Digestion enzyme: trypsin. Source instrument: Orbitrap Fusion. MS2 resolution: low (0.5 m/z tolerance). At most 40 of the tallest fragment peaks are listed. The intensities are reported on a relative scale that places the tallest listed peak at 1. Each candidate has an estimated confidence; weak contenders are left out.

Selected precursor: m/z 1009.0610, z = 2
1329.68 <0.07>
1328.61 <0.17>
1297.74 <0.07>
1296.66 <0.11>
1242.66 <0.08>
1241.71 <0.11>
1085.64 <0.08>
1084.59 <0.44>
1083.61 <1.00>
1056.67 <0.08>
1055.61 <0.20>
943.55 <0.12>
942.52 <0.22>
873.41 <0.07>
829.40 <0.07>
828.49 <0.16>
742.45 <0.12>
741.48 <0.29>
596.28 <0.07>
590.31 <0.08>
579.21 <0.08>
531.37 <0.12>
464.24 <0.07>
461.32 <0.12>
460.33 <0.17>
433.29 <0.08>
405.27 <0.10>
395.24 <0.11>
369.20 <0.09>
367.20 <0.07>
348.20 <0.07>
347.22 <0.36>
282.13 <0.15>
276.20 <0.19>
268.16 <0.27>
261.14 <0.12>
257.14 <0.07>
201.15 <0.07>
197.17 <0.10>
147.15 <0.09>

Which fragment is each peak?
* 147.15 = y1 +K
* 347.22 = y3 +SL
* 460.33 = y4 +I
* 531.37 = y5 +A
* 741.48 = y7 +PL
* 828.49 = y8 +S
* 942.52 = y9 +N
* 1055.61 = y10 +L
* 1241.71 = y11 +W
* 1328.61 = y12 +S
* 433.29 = b4
* 197.17 = b2-H2O
* 268.16 = b3-H2O
* 405.27 = a4
* 742.45 = y7 iso1
* 829.40 = y8 iso1
* 943.55 = y9 iso1
* 1056.67 = y10 iso1
* 1242.66 = y11 iso1
* 1329.68 = y12 iso1

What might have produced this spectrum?
LTAFQQSWLNSPLAISLK (prob. 0.99)

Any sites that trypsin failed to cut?
None were missed.